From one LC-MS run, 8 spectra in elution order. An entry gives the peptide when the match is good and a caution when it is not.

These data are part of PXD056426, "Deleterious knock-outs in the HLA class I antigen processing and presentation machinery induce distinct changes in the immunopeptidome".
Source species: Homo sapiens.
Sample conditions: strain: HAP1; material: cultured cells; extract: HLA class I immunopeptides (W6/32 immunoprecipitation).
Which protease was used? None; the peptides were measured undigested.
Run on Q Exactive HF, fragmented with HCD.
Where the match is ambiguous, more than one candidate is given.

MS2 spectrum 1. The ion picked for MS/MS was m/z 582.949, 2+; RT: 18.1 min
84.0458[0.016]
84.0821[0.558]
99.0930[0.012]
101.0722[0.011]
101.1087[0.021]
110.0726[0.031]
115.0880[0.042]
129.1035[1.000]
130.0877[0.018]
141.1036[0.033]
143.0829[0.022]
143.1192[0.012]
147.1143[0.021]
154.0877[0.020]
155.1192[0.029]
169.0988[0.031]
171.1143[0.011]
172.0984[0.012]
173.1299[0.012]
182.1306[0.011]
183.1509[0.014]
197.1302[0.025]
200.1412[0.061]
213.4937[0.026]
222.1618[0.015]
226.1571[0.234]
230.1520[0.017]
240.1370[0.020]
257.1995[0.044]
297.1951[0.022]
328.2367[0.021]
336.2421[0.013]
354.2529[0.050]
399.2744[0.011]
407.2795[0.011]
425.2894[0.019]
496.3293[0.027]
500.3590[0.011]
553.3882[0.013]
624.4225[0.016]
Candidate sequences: no confident match

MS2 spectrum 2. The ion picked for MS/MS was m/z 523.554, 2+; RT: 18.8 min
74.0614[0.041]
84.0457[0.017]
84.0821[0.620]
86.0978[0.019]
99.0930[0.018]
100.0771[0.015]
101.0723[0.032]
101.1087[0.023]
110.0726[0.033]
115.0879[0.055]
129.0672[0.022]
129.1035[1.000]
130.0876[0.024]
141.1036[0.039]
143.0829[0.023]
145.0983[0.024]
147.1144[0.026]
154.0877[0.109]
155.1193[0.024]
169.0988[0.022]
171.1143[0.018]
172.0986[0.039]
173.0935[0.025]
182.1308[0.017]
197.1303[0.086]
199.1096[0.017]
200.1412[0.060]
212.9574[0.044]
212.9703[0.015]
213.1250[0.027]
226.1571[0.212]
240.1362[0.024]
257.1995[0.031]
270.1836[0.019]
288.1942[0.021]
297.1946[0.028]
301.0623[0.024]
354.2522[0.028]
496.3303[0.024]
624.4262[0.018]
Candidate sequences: unassigned

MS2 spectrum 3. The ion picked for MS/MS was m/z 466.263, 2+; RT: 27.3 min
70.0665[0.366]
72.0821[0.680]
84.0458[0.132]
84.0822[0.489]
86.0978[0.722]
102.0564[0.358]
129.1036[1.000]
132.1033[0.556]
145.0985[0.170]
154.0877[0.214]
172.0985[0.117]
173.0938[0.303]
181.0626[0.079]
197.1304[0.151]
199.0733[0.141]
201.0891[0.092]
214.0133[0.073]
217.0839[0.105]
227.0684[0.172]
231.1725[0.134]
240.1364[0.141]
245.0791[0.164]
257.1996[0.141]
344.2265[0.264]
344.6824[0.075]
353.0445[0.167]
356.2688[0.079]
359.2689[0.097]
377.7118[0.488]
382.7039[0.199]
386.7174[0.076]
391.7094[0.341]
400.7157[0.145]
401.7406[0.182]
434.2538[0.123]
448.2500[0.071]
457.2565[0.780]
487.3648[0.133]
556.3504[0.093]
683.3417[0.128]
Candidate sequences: {"EDAEKKVL": "98%"}
Identified fragments: prec-H2O++ = 457.2565 | imm(L/I) = 86.0978 | imm(V) = 72.0821 | y1+ = 132.1033 | imm(K-NH3) = 84.0822 | a1+ = 102.0564 | b7-H2O++ = 391.7094 | internal AE-CO = 173.0938 | y6++ = 344.2265 | y7++ = 401.7406 | b2-H2O+ = 227.0684 | b2+ = 245.0791 | b7++ = 400.7157 | internal KK = 257.1996 | y2+ = 231.1725 | y4+ = 487.3648 | imm(E-H2O) = 84.0458 | b6-H2O+ = 683.3417 | a2+ = 217.0839 | y3+ = 359.2689 | internal AE = 201.0891 | internal KKV = 356.2688

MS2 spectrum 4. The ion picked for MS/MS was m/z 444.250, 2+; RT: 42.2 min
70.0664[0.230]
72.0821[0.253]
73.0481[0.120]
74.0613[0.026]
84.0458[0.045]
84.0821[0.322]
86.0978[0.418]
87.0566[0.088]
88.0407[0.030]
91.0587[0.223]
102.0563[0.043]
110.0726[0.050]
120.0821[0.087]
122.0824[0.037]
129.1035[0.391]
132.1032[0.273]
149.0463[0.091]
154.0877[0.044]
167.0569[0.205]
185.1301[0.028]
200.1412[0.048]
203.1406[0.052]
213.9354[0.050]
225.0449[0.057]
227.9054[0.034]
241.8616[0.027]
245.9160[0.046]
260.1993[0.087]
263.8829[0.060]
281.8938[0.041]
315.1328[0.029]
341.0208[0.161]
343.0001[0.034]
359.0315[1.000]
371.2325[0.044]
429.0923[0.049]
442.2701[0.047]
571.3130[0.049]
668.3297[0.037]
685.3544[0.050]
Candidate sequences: {"KEIAENAL": "85%", "KEIAQDAL": "5%"}
Another sequence also explains some of the peaks.
Identified fragments, taking the likeliest candidate: imm(L/I) = 86.0978 | imm(K-NH3) = 84.0821 | y1+ = 132.1032 | imm(N) = 87.0566 | y2+ = 203.1406 | b6+ = 685.3544 | b5+ = 571.3130 | b4+ = 442.2701 | imm(E-H2O) = 84.0458 | b3+ = 371.2325 | imm(E) = 102.0563 | b6-NH3+ = 668.3297 | y2-H2O+ = 185.1301

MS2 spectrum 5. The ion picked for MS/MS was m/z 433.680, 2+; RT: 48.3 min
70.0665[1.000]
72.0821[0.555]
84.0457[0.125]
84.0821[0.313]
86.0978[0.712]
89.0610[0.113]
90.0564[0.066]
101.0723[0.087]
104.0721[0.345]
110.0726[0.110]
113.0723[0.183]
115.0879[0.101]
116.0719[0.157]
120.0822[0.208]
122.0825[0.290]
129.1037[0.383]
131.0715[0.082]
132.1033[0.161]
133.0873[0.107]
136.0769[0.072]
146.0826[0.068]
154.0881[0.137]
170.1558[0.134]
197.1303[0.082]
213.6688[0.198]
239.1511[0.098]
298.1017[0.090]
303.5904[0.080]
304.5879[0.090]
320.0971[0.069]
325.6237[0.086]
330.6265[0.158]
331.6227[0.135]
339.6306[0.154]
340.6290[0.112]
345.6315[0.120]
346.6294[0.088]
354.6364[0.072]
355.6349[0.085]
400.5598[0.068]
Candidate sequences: unassigned

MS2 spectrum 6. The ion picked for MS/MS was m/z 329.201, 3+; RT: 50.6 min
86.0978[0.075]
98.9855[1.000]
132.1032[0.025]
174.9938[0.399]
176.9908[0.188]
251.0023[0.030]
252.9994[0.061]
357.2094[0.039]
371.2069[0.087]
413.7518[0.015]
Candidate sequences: unidentified

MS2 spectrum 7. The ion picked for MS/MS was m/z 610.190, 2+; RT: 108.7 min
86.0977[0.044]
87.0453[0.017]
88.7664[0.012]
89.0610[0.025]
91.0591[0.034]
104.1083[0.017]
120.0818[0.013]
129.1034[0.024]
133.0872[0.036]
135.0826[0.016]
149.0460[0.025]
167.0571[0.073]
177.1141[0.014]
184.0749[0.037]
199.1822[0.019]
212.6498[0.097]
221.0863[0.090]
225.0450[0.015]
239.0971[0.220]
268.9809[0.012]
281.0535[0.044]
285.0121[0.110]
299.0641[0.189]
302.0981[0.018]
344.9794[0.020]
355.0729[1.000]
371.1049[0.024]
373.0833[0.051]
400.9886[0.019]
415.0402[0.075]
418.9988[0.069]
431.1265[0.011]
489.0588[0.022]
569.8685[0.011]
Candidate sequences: no peptide assigned

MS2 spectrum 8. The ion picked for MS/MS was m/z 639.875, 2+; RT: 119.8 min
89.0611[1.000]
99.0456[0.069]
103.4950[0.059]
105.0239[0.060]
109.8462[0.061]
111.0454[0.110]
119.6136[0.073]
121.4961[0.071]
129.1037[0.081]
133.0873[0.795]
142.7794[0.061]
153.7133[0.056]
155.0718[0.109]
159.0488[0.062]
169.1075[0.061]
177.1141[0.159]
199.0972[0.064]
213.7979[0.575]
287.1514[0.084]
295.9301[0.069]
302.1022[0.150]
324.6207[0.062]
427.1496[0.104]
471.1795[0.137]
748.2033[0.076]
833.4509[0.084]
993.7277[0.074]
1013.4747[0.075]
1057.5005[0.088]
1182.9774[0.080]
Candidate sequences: not identified